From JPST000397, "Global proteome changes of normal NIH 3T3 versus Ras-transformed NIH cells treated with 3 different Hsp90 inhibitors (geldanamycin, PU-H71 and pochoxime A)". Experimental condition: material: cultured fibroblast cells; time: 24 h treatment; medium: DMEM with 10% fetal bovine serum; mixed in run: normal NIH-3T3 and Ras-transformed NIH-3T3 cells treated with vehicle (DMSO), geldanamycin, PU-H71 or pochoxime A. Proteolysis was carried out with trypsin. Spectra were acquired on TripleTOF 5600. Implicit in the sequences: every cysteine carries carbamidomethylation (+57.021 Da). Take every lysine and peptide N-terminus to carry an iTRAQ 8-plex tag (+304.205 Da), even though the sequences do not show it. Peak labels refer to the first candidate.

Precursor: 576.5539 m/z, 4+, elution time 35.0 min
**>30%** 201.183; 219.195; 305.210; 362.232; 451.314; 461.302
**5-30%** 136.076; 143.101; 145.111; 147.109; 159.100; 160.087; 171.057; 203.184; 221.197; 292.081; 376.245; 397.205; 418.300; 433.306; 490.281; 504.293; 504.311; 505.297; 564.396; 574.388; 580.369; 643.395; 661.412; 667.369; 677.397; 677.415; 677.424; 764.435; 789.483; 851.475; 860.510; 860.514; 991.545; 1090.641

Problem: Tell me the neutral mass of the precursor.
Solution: 2302.186 Da; that is (m/z − 1.00728) times 4.

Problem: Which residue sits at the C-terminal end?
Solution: Lysine, K.

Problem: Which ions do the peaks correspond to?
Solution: y1 451.314, b2 461.302, b1 362.232, whole tag 305.210, b3 574.388, b7 991.545, a2 433.306, b5 789.483, y2 580.369, y3 677.415, b4 661.412, b6 860.514, b8 1090.641, y4 764.435, y5 851.475

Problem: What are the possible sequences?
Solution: GVLSQAMVMCASSPEK, firm

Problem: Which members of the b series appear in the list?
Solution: b1, b2, b3, b4, b5, b6, b7 and b8.